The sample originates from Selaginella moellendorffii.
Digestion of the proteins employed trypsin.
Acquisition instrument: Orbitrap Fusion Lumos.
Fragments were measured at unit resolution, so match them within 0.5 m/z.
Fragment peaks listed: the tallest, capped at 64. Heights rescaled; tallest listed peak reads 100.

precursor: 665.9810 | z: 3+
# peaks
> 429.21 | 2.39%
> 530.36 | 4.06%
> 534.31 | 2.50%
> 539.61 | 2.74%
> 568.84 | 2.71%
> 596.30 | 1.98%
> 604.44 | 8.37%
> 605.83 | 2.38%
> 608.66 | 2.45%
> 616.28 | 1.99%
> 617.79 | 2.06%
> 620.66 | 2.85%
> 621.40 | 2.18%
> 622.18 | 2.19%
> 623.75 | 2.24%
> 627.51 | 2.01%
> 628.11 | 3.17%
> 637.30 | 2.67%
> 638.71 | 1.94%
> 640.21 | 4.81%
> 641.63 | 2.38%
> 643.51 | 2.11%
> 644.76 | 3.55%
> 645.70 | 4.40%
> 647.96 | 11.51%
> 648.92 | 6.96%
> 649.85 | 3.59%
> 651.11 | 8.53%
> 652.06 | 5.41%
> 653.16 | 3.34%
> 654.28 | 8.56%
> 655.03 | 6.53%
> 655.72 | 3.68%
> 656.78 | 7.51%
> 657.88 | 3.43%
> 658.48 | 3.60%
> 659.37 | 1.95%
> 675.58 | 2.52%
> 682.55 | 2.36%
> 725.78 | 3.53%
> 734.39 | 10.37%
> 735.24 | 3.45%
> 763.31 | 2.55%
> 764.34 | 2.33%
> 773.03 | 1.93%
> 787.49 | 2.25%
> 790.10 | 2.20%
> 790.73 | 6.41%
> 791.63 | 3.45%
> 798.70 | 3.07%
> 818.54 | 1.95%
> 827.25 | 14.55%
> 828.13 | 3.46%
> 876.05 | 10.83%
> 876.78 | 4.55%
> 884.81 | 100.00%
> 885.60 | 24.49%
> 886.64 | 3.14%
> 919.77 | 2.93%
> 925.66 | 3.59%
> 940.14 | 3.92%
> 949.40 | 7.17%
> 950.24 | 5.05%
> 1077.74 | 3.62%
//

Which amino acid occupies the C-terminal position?
Lysine, written K.

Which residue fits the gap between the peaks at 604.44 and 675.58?
Observed difference: 71.14. Matching residue: alanine (A). Residue mass: 71.04.

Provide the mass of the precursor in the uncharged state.
Taking the proton mass 1.00728 off the m/z and then multiplying by 3 gives 1994.921 Da.

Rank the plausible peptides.
VEDGEKPPPQEDAASNGQK, high, 99%

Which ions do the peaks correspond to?
y17(2+) 884.81 | y16(2+) 827.25 | y6 604.44 | b5 530.36 | b10 1077.74 | y7 675.58

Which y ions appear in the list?
y6, y7, y16 and y17.

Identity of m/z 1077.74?
The signal at m/z 1077.74 is annotated b10: the first 10 residues (VEDGEKPPPQ), charge 1+.

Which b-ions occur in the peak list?
b5 and b10.

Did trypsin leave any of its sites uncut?
No.